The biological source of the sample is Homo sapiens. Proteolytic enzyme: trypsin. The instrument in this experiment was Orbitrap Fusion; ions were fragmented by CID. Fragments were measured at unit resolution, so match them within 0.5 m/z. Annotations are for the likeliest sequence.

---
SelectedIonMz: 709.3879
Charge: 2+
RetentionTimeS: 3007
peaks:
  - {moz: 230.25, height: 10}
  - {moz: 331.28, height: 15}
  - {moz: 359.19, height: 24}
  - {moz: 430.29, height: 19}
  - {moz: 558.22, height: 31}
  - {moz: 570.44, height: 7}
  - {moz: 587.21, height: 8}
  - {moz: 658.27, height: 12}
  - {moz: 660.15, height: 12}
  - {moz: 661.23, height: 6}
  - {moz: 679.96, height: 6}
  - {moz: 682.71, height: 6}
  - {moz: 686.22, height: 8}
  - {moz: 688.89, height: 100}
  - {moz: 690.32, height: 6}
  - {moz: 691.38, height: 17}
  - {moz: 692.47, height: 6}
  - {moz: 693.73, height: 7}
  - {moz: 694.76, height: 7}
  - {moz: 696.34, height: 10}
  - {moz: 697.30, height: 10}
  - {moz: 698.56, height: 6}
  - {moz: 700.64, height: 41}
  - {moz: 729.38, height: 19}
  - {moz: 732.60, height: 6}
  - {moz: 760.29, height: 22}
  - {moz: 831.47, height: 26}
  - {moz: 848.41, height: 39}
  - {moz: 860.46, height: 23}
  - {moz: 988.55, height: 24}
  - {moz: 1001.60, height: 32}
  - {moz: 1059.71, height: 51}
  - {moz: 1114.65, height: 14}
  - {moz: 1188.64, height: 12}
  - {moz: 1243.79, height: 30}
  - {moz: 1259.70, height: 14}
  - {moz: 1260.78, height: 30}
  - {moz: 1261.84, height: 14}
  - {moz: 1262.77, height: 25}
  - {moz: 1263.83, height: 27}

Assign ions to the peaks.
587.21 y4
658.27 y5 +A
729.38 y6 +A
860.46 y7 +M
988.55 y8 +Q
1059.71 y9 +A
359.19 b1 +[TMT6plex]-E
430.29 b2 +A
558.22 b3 +Q
760.29 b5 +MA
831.47 b6 +A
1001.60 b7 +K[Acetyl]
1114.65 b8 +L
1243.79 b9 +E
570.44 y4-NH3
331.28 a1
732.60 a5
700.64 precursor-H2O++

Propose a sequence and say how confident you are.
[TMT6plex]-EAQMAAK[Acetyl]LER (prob. 0.99)

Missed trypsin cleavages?
No missed sites.

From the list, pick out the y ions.
y4, y5, y6, y7, y8 and y9.

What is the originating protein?
Stathmin (STMN1, P16949), residues 113 to 122.

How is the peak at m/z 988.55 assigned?
The peak at m/z 988.55 is assigned to y8, which represents the last 8 residues (QMAAKLER), charge 1+.